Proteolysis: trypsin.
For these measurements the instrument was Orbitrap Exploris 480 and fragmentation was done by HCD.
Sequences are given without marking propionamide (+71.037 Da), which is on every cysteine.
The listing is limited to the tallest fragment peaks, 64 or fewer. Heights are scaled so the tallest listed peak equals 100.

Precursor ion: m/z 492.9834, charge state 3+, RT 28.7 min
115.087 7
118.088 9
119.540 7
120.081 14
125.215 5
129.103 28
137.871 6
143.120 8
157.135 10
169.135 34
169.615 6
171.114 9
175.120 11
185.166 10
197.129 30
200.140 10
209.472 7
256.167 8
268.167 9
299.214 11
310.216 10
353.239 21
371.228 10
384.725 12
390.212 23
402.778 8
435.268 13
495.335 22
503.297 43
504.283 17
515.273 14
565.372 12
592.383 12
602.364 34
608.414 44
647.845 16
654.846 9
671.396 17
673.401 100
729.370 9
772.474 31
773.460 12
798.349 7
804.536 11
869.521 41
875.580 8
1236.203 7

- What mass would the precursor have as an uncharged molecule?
  The m/z less the proton mass (1.00728), all multiplied by 3, is 1475.928 Da.

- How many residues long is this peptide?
  14 amino acid residues.

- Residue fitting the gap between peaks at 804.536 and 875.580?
  A difference of 71.044 is observed; it matches alanine (A), residue mass 71.037.

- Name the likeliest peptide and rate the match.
  AKVPVLPVAVINTR (99%)

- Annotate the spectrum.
  175.120 y1+ +R | 390.212 y3+ +NT | 503.297 y4+ +I | 602.364 y5+ +V | 673.401 y6+ +A | 772.474 y7+ +V | 869.521 y8+ +P | 435.268 y8++ | 200.140 b2+ +AK | 299.214 b3+ +V | 495.335 b5+ +PV | 608.414 b6+ +L | 353.239 b7++ +P | 804.536 b8+ +V | 402.778 b8++ | 875.580 b9+ +A | 592.383 b12-H2O++ | 143.120 int(VA-CO) | 169.135 int(VP-CO) | 171.114 int(VA) | 197.129 int(VP) | 268.167 int(PVA) | 310.216 int(PVL)

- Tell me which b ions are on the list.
  b2, b3, b5, b6, b7, b8 and b9.